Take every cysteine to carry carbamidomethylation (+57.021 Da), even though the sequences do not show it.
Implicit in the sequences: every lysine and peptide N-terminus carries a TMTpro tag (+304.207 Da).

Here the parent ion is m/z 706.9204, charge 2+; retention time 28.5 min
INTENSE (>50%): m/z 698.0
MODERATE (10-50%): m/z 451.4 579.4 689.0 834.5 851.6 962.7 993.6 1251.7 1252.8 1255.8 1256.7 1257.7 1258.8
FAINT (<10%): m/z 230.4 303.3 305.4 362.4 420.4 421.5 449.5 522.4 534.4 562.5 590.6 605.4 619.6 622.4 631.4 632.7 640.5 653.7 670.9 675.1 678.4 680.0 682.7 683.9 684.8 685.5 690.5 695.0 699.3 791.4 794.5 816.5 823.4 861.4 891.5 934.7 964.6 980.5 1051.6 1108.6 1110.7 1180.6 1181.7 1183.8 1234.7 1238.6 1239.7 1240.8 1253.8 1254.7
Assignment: GSLGSQGAK [0.99]
PTMs: only the fixed ones | Molecular formula: C48[13C]14H107N13[15N]4O19 | Calculated mass: 1411.8280 Da | Precursor mass error: -1.3 ppm | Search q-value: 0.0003 | Species: Homo sapiens | Precursor neutral mass: 1411.826 Da
Fragment assignments: 362.4 -> b1, 449.5 -> b2, 451.4 -> y1, 522.4 -> y2, 534.4 -> a3, 562.5 -> b3, 579.4 -> y3, 619.6 -> b4, 690.5 -> y4-NH3, 698.0 -> prec-H2O^2+, 794.5 -> y5, 816.5 -> b6-H2O, 834.5 -> b6, 851.6 -> y6, 891.5 -> b7, 962.7 -> b8, 964.6 -> y7, 1051.6 -> y8

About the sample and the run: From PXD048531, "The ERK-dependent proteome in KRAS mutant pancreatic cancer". Source organism: Homo sapiens. Urea lysis, reduction/alkylation, LysC/trypsin digestion, TMTpro 16-plex labelling, high-pH RP fractionation (24 proteome fractions; Fe-NTA then TiO2 phosphoenrichment), nanoLC C18 120 min on Orbitrap Fusion Lumos, SPS-MS3 for proteome, HCD MS2 for phosphoproteome. Recorded for this sample: material: cultured cells; health: pancreatic ductal adenocarcinoma (KRAS mutant); extract: total peptides (global proteome); multiplexed conditions: SCH772984 1 uM vs vehicle (DMSO), 1 h and 24 h; fraction: 8. Proteins were proteolysed with trypsin. Instrument used: Orbitrap Fusion Lumos. Fragmentation used: CID. Fragment m/z values are accurate only to about 0.5.